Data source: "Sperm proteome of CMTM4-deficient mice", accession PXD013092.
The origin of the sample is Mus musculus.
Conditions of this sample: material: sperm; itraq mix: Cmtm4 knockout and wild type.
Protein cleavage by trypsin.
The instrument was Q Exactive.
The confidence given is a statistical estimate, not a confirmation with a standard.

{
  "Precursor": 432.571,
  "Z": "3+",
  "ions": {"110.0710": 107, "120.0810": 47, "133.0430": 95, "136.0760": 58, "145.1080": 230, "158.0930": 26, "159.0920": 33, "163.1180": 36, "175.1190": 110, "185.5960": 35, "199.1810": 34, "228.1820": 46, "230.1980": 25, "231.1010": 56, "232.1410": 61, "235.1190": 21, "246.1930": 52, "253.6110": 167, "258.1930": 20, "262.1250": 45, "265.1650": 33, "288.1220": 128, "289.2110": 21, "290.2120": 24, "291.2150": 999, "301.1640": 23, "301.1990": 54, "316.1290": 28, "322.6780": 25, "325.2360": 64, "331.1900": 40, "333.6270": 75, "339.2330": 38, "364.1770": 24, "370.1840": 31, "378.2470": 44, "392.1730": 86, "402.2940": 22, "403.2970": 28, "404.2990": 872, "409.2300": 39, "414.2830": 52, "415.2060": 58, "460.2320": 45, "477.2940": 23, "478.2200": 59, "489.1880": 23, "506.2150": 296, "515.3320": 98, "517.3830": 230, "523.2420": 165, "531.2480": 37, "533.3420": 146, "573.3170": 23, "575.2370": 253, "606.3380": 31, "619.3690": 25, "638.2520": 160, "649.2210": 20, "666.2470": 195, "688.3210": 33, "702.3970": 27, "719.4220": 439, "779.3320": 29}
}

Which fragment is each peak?
291.2150 = y(1) +K[+144.1021], 404.2990 = y(2) +L, 517.3830 = y(3) +L, 232.1410 = b(1) +[+144.1021]-S, 392.1730 = b(2) +C[+57.0215], 506.2150 = b(3) +N, 666.2470 = b(4) +C[+57.0215], 779.3320 = b(5) +L, 489.1880 = b(3)-NH3, 649.2210 = b(4)-NH3, 364.1770 = a(2), 478.2200 = a(3), 638.2520 = a(4), 133.0430 = imm. C(cam), 145.1080 = tag ion

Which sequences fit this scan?
[+144.1021]-SC[+57.0215]NC[+57.0215]LLLK[+144.1021]
ID confidence: 99%
Other contenders: none close